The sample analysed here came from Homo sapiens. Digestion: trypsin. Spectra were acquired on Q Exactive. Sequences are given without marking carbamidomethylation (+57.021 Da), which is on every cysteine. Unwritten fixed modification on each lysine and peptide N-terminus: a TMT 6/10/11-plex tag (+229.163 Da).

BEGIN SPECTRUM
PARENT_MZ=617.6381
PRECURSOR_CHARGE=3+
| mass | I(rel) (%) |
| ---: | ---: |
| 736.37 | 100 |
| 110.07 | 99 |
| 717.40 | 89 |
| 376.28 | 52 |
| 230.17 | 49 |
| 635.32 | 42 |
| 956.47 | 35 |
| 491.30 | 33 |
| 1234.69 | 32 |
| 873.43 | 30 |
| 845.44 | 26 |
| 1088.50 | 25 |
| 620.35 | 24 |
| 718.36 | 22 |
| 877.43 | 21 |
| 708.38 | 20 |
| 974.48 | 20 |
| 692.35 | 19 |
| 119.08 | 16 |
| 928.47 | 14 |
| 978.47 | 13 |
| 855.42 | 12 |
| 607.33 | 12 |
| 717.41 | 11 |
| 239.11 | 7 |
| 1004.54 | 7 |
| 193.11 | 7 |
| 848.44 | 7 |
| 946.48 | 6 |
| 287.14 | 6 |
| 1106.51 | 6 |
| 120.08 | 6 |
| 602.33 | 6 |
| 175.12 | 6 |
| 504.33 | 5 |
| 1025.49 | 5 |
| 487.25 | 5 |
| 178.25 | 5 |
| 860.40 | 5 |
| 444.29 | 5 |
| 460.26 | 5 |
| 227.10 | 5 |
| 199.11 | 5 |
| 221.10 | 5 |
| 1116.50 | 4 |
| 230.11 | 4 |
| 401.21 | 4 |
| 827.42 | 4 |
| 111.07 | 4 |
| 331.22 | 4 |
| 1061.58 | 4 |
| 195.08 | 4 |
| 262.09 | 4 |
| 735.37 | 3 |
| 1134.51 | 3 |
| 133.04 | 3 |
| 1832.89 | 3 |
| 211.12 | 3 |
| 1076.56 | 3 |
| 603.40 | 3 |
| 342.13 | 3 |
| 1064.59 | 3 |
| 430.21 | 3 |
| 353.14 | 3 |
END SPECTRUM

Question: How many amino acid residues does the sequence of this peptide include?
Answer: 11 residues in total.

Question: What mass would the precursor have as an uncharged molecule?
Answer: That works out to 1849.892 Da: (m/z − 1.00728) × 3.

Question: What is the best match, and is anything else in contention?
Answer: EEFTHTCPEDK
Match probability: 0.99

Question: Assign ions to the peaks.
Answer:
b4	736.37
imm. H	110.07
y4	717.40
y1	376.28
cleaved tag	230.17
b3	635.32
b6-18	956.47
y2	491.30
b5	873.43
a5	845.44
y3	620.35
b4-18	718.36
y5	877.43
a4	708.38
b6	974.48
y6	978.47
b5-18	855.42
a3	607.33
int. TH	239.11
a6	946.48
a7	1106.51
imm. F	120.08
y3-18	602.33
y5-17	860.40
a2	460.26
int. PE	227.10
int. PE-28	199.11
int. TH-18	221.10
b7-18	1116.50
imm. H iso1	111.07
a1	331.22
int. TC	262.09
b7	1134.51
imm. C(cam)	133.04
int. TH-28	211.12
int. PED	342.13
y5-18^2+	430.21

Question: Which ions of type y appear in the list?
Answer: y1, y2, y3, y4, y5 and y6.

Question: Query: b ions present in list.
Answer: b3, b4, b5, b6 and b7.

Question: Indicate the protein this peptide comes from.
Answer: Chloride intracellular channel protein 2 (CLIC2, O15247), residues 223 to 233.

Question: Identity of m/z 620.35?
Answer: Identity of m/z 620.35: y3 - the last 3 residues (EDK), charge 1+.